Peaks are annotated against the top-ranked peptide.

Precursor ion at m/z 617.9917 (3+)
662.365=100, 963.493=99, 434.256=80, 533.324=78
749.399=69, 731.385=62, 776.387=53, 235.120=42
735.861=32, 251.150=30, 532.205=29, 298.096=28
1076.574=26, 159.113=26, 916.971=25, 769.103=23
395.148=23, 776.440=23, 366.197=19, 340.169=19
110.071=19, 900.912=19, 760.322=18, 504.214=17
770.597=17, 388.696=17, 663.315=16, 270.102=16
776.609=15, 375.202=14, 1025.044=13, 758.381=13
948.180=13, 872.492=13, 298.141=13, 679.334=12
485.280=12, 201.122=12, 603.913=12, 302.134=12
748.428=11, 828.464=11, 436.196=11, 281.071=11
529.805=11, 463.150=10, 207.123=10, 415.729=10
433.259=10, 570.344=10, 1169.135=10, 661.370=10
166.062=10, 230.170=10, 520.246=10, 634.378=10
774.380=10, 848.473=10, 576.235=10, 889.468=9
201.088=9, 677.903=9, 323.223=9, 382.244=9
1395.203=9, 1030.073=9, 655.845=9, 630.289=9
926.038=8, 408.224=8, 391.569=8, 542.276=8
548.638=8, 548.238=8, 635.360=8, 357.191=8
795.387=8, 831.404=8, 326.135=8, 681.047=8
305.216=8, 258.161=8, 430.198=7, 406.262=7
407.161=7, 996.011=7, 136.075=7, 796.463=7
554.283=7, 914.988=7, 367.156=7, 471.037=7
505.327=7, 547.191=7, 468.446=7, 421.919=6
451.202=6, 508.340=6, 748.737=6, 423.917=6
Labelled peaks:
* 382.244 = y3
* 542.276 = y4
* 679.334 = y5
* 340.169 = y5(2+)
* 776.387 = y6
* 388.696 = y6(2+)
* 889.468 = y7
* 434.256 = b1
* 533.324 = b2
* 662.365 = b3
* 749.399 = b4
* 848.473 = b5
* 963.493 = b6
* 1076.574 = b7
* 655.845 = b9(2+)
* 735.861 = b10(2+)
* 731.385 = b4-H2O
* 795.387 = b11-H2O(2+)
* 406.262 = a1
* 505.327 = a2
* 634.378 = a3
* 207.123 = int. PH-CO
* 235.120 = int. PH
* 251.150 = int. HL
* 270.102 = int. HC[+57.0215]-CO
* 298.096 = int. HC[+57.0215]
* 302.134 = int. SVD
* 395.148 = int. PHC[+57.0215]
* 532.205 = int. PHC[+57.0215]H
* 548.238 = int. HC[+57.0215]HL
* 110.071 = H immonium
* 305.216 = whole tag
Peptide call: [+304.2071]-EVESVDLPHC[+57.0215]HLI (0.99)
Modifications: a TMTpro tag on the N-terminus and carbamidomethylation on C10
Error: +0.6 ppm
Bond coverage: 10 of 12
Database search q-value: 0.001
Species: Homo sapiens
Neutral mass: 1850.953 Da
Peptide ends: one end was not made by the enzyme

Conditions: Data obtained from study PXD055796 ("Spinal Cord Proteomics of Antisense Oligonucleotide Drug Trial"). Taxon: Homo sapiens. Digested with trypsin. Acquisition: HCD on Orbitrap Astral.